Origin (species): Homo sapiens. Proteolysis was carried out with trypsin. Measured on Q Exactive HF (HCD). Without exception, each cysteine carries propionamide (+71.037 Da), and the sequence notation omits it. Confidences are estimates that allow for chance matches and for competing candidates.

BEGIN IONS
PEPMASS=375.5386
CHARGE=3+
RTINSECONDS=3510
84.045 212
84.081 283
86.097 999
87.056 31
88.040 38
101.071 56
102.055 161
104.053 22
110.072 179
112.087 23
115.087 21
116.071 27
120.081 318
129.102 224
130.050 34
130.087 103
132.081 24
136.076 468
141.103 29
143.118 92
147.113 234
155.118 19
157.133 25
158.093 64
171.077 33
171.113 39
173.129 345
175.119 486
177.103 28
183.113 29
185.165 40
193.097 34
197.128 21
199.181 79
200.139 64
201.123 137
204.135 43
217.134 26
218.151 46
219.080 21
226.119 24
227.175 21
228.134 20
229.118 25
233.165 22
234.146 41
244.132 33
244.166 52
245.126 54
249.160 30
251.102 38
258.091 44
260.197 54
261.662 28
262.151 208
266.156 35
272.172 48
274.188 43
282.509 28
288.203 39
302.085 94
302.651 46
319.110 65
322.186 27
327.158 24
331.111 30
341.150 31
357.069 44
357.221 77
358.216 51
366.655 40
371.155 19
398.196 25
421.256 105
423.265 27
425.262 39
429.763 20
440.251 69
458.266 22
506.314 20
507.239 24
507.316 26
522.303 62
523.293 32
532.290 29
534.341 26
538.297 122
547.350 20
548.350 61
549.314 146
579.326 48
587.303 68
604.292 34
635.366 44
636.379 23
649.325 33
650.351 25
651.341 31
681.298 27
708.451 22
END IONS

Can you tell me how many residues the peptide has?
Length: 9 residues.

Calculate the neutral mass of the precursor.
1123.594 Da, which is the difference m/z − 1.00728 multiplied by 3.

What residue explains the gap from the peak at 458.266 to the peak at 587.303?
A difference of 129.037 is observed; it matches glutamate (E), residue mass 129.043.

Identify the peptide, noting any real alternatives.
1. KDLTEYLSR, very high

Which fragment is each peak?
immonium E-H2O (84.045); immonium K-NH3 (84.081); immonium L/I (86.097); immonium D (88.040); immonium E (102.055); immonium R-NH3 (112.087); immonium Y (136.076); y1-NH3 (158.093); y1 (175.119); b2-H2O (226.119); b2 (244.132); y2-NH3 (245.126); y2 (262.151); y3-H2O (357.221); b4-H2O (440.251); b4 (458.266); y4 (538.297); b5 (587.303); y5-H2O (649.325)

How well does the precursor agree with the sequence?
m/z calculated: 375.5364. Resulting error: +5.9 ppm.

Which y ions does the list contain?
y1, y2 and y4.

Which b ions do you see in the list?
b2, b4 and b5.